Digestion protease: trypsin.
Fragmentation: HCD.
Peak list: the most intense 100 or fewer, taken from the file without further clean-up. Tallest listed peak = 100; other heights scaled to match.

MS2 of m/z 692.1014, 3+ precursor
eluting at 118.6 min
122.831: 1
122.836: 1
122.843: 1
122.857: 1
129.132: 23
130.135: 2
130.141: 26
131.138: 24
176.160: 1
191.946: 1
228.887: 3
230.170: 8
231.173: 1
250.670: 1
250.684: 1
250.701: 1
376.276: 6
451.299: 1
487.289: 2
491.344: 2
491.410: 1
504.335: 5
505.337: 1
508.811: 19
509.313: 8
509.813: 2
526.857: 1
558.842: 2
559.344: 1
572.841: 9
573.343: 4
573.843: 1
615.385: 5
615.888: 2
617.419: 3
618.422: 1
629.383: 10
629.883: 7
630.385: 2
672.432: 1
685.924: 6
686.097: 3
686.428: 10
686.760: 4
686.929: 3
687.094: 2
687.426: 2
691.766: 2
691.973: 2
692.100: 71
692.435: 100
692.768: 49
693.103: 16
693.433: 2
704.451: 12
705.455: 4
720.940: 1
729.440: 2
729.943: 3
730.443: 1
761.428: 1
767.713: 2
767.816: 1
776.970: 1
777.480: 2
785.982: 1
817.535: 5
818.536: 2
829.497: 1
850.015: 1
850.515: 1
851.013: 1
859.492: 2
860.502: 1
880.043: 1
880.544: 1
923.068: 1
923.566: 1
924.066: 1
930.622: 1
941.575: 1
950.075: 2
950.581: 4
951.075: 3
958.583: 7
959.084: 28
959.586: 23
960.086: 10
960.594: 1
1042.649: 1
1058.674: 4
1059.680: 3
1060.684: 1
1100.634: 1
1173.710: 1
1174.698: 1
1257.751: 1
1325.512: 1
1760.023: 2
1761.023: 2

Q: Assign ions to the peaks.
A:
376.276	y1 +K(+229.16)
504.335	y2 +Q
617.419	y3 +L
704.451	y4 +S
817.535	y5 +I
930.622	y6 +L
1058.674	y7 +Q
1173.710	y8 +D
451.299	b4²⁺
508.811	b5²⁺ +D
572.841	b6²⁺ +Q
1257.751	b7 +L
629.383	b7²⁺
685.924	b8²⁺ +I
729.440	b9²⁺ +S
785.982	b10²⁺ +L
850.015	b11²⁺ +Q
776.970	b10-H2O²⁺
686.097	p-H2O³⁺
686.428	p-NH3³⁺
692.100	p³⁺
230.170	tag ion
129.132	reporter ion
130.135	reporter ion
130.141	reporter ion
131.138	reporter ion
231.173	tag ion+i
505.337	y2+i
509.313	b5²⁺+i
509.813	b5²⁺+2i
573.343	b6²⁺+i
573.843	b6²⁺+2i
618.422	y3+i
629.883	b7²⁺+i
630.385	b7²⁺+2i
686.760	p-NH3³⁺+i
687.094	p-NH3³⁺+2i
687.426	p-NH3³⁺+3i
692.435	p³⁺+i
692.768	p³⁺+2i
693.103	p³⁺+3i
705.455	y4+i
729.943	b9²⁺+i
730.443	b9²⁺+2i
818.536	y5+i
850.515	b11²⁺+i
851.013	b11²⁺+2i
1059.680	y7+i
1060.684	y7+2i

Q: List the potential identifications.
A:
* (+229.16)-SNLK(+229.16)DQLISLQK(+229.16) 0.99

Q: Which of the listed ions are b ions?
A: b4, b5, b6, b7, b8, b9, b10 and b11.

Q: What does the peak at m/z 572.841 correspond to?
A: Assignment for m/z 572.841: b6²⁺, i.e. the first 6 residues (SNLKDQ), charge 2+.

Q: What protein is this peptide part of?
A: NlpC/P60 domain-containing protein (CYJ91_08745, A0AAP8J192), residues 103 to 114 (shared; other genes: 4).

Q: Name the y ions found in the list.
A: y1, y2, y3, y4, y5, y6, y7 and y8.